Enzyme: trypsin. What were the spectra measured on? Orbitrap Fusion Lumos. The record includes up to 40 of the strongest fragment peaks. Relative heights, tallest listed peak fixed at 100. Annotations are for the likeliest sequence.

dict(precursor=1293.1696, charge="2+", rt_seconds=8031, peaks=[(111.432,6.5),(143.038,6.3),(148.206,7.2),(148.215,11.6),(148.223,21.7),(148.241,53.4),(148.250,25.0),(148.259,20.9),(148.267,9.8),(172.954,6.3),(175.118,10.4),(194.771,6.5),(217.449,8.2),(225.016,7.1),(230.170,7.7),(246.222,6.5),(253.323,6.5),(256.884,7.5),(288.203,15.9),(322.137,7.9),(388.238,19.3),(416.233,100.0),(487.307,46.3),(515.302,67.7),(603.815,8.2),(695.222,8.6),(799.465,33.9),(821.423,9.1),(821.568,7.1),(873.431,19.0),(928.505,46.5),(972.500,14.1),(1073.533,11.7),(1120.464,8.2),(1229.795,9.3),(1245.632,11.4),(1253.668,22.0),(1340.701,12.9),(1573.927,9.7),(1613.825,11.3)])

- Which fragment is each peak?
  y(1) 175.118
y(2) 288.203
y(7) 799.465
y(8) 928.505
y(11) 1253.668
y(12) 1340.701
y(15) 1613.825
b(2) 416.233
b(3) 515.302
b(6) 873.431
b(7) 972.500
b(10) 1245.632
a(2) 388.238
a(3) 487.307
whole tag 230.170

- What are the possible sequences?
  - [+229.1629]-GEVPC[+57.0215]TVTTASPLDEPTLAELR (prob. 99%)